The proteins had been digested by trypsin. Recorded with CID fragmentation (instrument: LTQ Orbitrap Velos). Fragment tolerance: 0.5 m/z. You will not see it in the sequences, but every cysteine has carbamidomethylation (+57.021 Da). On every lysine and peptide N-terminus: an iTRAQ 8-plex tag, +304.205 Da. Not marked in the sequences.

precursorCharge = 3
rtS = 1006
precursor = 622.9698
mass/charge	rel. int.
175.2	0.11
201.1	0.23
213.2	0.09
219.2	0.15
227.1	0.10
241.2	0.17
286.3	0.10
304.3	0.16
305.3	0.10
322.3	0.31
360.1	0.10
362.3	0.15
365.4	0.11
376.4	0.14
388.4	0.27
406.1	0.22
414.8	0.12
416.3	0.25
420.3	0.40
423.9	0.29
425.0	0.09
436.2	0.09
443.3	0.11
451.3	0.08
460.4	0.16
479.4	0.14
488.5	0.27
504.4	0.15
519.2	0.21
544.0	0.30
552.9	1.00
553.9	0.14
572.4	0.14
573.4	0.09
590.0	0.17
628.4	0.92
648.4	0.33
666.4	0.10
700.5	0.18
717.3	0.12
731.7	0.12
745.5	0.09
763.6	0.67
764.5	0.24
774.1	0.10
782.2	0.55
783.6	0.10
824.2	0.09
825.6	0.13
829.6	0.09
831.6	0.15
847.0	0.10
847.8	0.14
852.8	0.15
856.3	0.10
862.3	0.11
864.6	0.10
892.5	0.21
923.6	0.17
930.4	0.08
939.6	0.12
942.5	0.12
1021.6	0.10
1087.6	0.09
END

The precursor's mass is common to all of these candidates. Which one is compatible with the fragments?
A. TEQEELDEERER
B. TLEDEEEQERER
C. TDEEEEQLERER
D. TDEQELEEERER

Option B: TLEDEEEQERER. Matched b and y fragment ions: 9 for A, 16 for B, 7 for C and 10 for D.

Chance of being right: 99%
Ion assignments:
- 175.2: y1+
- 304.3: y2+
- 406.1: b1+
- 423.9: y6++
- 460.4: y3+
- 488.5: y7++
- 519.2: b2+
- 552.9: y8++
- 572.4: y4-NH3+
- 648.4: b3+
- 717.3: y5+
- 731.7: y11++
- 745.5: b4-H2O+
- 763.6: b4+
- 764.5: b4+ M+1
- 782.2: b10++
- 847.0: b11++
- 892.5: b5+
- 1021.6: b6+